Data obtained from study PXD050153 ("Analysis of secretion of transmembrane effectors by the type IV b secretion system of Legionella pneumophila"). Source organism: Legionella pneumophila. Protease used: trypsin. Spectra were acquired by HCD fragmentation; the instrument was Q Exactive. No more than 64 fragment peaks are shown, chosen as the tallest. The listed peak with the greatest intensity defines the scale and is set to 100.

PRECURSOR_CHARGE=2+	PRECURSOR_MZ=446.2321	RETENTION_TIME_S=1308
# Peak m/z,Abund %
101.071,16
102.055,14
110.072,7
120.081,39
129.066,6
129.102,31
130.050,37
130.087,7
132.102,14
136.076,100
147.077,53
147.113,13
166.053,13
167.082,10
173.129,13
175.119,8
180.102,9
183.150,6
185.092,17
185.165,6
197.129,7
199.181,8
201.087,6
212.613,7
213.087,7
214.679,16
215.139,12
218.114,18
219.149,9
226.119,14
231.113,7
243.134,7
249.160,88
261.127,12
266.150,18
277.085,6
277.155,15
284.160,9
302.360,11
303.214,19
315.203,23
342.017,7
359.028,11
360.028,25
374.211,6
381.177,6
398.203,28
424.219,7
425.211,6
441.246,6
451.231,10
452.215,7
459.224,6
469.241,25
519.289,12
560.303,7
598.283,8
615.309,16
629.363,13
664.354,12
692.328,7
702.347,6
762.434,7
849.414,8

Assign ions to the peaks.
147.08 is y1, 218.11 is y2, 615.31 is y6, 277.16 is b2, 374.21 is b3, 560.30 is b5, 129.07 is y1-H2O, 130.05 is y1-NH3, 201.09 is y2-NH3, 598.28 is y6-NH3, 249.16 is a2, 266.15 is PSV-H2O internal, 284.16 is PSV internal, 398.20 is PSVN internal, 469.24 is PSVNA internal, 101.07 is Q immonium, 136.08 is Y immonium

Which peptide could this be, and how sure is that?
YLPSVNAQ
P(correct): 0.98
Other contenders: n/a